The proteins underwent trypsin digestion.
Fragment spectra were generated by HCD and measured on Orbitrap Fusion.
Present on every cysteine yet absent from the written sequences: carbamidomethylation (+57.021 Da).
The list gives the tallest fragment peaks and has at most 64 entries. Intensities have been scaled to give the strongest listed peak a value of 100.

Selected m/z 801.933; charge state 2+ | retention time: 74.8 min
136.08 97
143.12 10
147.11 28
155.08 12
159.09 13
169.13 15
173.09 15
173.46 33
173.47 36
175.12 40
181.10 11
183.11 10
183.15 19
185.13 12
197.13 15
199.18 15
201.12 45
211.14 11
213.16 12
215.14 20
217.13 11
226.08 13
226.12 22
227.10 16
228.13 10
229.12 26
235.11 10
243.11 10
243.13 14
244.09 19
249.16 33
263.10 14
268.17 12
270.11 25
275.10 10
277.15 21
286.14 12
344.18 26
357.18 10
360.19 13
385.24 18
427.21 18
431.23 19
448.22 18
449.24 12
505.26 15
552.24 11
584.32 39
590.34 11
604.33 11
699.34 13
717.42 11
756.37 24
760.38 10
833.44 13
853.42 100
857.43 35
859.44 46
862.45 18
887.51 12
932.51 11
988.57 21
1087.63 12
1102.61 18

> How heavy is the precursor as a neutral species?
A neutral mass of 1601.851 Da follows from (m/z − 1.00728) × 2.

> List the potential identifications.
DLGTEVTAVLVGSDVK (secure, 99%)

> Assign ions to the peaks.
147.11 y1+, 201.12 a2+, 229.12 b2+, 286.14 b3+, 344.18 y3-NH3+, 505.26 y5+, 604.33 y6+, 717.42 y7+, 887.51 y9+, 988.57 y10+, 1087.63 y11+

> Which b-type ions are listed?
b2 and b3.

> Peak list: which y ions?
y1, y5, y6, y7, y9, y10 and y11.